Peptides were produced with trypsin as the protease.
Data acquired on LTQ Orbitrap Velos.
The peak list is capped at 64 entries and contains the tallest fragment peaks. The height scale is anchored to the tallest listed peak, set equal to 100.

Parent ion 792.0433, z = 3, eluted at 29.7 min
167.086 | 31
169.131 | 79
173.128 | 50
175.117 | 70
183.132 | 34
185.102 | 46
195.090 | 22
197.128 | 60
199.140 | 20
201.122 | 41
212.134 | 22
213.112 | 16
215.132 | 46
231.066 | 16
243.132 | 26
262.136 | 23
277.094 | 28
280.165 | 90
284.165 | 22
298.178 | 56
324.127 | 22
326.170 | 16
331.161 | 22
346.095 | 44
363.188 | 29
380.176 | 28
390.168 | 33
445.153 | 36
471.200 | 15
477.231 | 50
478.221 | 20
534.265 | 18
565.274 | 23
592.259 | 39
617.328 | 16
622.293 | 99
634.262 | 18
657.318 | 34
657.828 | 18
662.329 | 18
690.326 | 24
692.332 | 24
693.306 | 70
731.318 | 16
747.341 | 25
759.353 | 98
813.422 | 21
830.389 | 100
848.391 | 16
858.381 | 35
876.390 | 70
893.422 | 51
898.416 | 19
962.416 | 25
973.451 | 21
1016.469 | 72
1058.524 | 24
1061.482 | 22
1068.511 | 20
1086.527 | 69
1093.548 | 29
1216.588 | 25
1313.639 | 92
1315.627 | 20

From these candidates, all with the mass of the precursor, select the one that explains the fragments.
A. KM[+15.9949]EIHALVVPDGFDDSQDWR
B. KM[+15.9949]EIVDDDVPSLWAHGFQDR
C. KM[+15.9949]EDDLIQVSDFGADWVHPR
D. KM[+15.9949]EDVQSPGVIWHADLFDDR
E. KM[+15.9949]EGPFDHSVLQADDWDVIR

Best fit: B
Ion types: b and y; matched: 1 for A, 13 for B, 1 for C, 2 for D and 1 for E.

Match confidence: 0.99
What each peak is:
y1: 175.117
y4: 565.274
y5: 622.293
y6: 759.353
y6++: 380.176
y7: 830.389
y8: 1016.469
y10: 1216.588
y11: 1313.639
y11++: 657.318
b5: 617.328
b8: 962.416
b9: 1061.482
b8-CH4SO: 898.416
int. PSL-H2O: 280.165
int. PSL: 298.178
int. M[+15.9949]EI: 390.168
int. VDDD: 445.153
Likely also present: EIYFHGEPIPVTVTVTNNTDK (3+, m/z 792.07): b2 243.132, y3 363.188, y4 477.231, b5 690.326, b6 747.341, b7 876.390, b9 1086.527